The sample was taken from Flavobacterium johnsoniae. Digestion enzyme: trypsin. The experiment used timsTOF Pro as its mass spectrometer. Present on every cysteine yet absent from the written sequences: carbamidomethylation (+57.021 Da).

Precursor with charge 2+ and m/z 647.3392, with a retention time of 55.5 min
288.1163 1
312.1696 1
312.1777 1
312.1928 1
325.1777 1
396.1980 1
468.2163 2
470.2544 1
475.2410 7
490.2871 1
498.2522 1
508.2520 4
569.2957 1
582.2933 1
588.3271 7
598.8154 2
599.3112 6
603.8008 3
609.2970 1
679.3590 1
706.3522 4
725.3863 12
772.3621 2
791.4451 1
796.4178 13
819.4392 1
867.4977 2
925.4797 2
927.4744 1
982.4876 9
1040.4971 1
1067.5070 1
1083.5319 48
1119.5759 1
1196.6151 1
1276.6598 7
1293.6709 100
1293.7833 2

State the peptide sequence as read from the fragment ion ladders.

The 2+ precursor at m/z 647.3392 corresponds to a neutral mass of 1292.664 Da.

y series, read from the C-terminus, beginning at water plus a proton (19.018):
y2 312.1777: +293.1599 = a gap that may be H + R (this step gives no order)
y3 475.2410: +163.0633 = Y
y4 588.3271: +113.0861 = L/I
y5 725.3863: +137.0592 = H
y6 796.4178: +71.0315 = A
y7 925.4797: +129.0619 = E
y9 1083.5319: +158.0522 = a gap that may be A + S, or G + T (this step gives no order)
y10 1196.6151: +113.0832 = L/I
How far from the last y ion to MH+? 97.06 = P

The b ions, taken from the N-terminus, build up from a proton (1.007):
b ion 312.1928: +311.1855 = a gap, not read here
b ion 498.2522: +186.0594 = a gap that may be W, or A + D, or E + G (this step gives no order)
b ion 569.2957: +71.0435 = A
b ion 706.3522: +137.0565 = H
b ion 819.4392: +113.0870 = L/I
b ion 982.4876: +163.0484 = Y
End of the b ladder to MH+ - H2O: 293.17 = a gap that may be H + R (this step gives no order)

Given the precursor mass, the b ion at 312.1928 and the y ion at 1083.5319 break bonds that are 101.05 apart: T
Given the precursor mass, the b ion at 312.1928 and the y ion at 925.4797 break bonds that are 57.01 apart: G

So far the sequence reads PLTGEAHLY{293.1599}, with masses in place of the unread parts. L stands for leucine or isoleucine, which have the same mass.

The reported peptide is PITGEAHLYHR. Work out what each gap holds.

- HR: calculated 293.160, observed 293.1599
The peptide's calculated mass is 1292.663 Da.

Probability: 99%
Marked peaks: y2 (312.1777); b3 (312.1928); y3 (475.2410); b5 (498.2522); b6 (569.2957); y4 (588.3271); y10^2 (598.8154); b7 (706.3522); y5 (725.3863); a8 (791.4451); y6 (796.4178); b8 (819.4392); y7 (925.4797); b9 (982.4876); y9 (1083.5319); b10 (1119.5759); y10 (1196.6151); parent (1293.6709)